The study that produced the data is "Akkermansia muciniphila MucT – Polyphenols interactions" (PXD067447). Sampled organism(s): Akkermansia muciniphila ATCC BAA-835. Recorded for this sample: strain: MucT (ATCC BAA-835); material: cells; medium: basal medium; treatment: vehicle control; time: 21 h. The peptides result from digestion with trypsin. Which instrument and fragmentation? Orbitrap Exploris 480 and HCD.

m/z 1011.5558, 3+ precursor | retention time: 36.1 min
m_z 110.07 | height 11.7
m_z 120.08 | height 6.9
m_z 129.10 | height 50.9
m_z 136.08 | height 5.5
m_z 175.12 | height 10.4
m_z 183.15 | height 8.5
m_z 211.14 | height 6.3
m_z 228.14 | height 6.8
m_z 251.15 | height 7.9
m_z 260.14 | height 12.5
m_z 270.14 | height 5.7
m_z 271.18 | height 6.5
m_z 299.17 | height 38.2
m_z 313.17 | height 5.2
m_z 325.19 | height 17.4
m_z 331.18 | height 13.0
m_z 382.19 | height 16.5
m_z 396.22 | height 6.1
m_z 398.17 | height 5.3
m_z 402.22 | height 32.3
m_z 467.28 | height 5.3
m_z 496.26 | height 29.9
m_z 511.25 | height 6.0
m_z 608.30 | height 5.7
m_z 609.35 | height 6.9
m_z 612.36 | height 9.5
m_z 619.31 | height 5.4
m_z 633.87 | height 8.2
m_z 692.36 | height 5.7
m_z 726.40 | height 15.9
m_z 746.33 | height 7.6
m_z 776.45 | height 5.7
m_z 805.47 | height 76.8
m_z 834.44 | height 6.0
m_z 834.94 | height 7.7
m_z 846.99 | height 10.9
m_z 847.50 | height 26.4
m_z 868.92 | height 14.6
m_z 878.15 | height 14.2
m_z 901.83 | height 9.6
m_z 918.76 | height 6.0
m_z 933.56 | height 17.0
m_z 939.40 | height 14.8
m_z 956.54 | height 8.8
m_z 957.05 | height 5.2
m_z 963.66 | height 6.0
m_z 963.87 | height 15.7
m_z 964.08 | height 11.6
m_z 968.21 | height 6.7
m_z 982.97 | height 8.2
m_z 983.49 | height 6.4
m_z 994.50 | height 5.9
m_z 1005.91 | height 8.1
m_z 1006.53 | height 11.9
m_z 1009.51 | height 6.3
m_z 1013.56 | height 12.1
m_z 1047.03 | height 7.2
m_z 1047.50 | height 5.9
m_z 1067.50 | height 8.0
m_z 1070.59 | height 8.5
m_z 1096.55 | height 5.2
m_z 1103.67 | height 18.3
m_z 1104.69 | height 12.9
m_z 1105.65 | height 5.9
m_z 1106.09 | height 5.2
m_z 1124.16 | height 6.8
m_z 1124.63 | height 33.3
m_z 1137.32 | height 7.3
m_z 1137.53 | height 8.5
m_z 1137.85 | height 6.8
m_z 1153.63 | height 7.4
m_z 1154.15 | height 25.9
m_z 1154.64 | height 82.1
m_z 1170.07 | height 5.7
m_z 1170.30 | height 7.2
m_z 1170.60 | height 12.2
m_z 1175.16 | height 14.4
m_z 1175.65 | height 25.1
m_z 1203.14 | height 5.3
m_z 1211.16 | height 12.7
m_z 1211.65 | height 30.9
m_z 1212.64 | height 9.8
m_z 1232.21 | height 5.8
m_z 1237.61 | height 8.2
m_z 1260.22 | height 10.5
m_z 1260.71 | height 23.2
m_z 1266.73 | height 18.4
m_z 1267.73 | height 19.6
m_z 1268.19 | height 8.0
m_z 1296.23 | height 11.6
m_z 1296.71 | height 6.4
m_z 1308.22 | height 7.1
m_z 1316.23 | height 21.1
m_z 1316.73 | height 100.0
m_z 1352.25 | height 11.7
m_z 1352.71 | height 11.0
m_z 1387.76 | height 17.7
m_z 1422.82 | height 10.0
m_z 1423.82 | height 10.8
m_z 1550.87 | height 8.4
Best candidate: MKAAPINPADINFVQGVYGLKPVLPHSR
Reliability: 99%
Calculated monoisotopic mass: 3031.6430 Da | Mass error: +0.9 ppm | Bonds covered: 17 of 27 | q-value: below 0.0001 | Source protein: enoyl-[acyl-carrier-protein] reductase (Amuc_1190, B2URD0) | Organism: Akkermansia muciniphila | Observed mass: 3031.646 Da
Peak assignments:
| m/z | ion |
|---|---|
| 110.07 | imm H |
| 120.08 | imm F |
| 136.08 | imm Y |
| 175.12 | y1 |
| 260.14 | b2 |
| 271.18 | internal-KAA |
| 313.17 | b3-H2O |
| 325.19 | internal-PIN |
| 331.18 | b3 |
| 396.22 | internal-APIN |
| 398.17 | internal-NPAD |
| 402.22 | b4 |
| 467.28 | y8++ |
| 496.26 | y4 |
| 511.25 | internal-PADIN |
| 608.30 | internal-PINPAD |
| 609.35 | y5 |
| 612.36 | b6 |
| 633.87 | y11++ |
| 692.36 | b13++ |
| 726.40 | b7 |
| 805.47 | y7 |
| 834.44 | b16++ |
| 834.94 | b16++ iso1 |
| 933.56 | y8 |
| 1009.51 | b10 |
| 1103.67 | y10 |
| 1106.09 | b21-NH3++ |
| 1154.15 | y21++ |
| 1211.16 | y22++ |
| 1211.65 | y22++ iso1 |
| 1266.73 | y11 |
| 1267.73 | y11 iso1 |
| 1316.23 | y24++ |
| 1422.82 | y13 |
| 1423.82 | y13 iso1 |
| 1550.87 | y14 |